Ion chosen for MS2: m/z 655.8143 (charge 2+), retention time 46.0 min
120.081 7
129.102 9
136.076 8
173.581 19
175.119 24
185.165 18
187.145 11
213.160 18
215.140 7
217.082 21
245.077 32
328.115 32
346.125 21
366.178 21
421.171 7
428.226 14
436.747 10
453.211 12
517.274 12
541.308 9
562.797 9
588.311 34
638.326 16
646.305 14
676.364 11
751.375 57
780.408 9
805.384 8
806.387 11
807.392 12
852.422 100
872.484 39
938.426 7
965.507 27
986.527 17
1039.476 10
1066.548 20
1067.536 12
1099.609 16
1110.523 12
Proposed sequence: DETLTYAQVDR, 99%
Elemental formula: C55H87N15O22
Calculated monoisotopic mass: 1309.6150 Da
Mass error: -0.7 ppm
Bond coverage: 7 of 10
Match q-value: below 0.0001
Protein match: Long-chain fatty acid transport protein 2 (Slc27a2, O35488)
Organism: Mus musculus
Neutral mass: 1309.614 Da
Peak annotations: y7 (852.422); y6 (751.375); y5 (588.311); b2 (245.077); b3-H2O (328.115); y8 (965.507); y1 (175.119); a2 (217.082); b3 (346.125); y9 (1066.548); y4 (517.274); int TL-CO (187.145); imm Y (136.076); int TL (215.140)

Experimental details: organism=Mus musculus. The proteins were cleaved with trypsin. How were the spectra acquired? On Orbitrap Fusion ETD, using HCD.